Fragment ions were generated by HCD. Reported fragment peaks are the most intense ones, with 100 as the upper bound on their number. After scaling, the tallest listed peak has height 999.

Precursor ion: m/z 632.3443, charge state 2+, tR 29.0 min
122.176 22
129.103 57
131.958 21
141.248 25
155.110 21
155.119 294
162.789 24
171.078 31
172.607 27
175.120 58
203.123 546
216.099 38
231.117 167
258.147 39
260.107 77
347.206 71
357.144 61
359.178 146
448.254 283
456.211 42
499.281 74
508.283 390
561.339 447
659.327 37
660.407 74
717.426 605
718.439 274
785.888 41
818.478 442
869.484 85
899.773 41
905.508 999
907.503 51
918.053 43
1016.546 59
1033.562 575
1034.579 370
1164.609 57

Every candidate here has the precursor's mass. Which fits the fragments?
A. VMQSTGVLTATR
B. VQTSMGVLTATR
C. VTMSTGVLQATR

The answer is A, VMQSTGVLTATR. Matched b and y ion counts: 12 for A, 7 for B and 3 for C.

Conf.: 0.99
Assignments:
  175.120 y1
  203.123 a2
  216.099 QS internal
  231.117 b2
  258.147 TGV internal
  260.107 MQ internal
  347.206 y3
  359.178 b3
  448.254 y4
  508.283 y10-H2O++
  561.339 y5
  660.407 y6
  717.426 y7
  818.478 y8
  905.508 y9
  1016.546 y10-NH3
  1033.562 y10
  1164.609 y11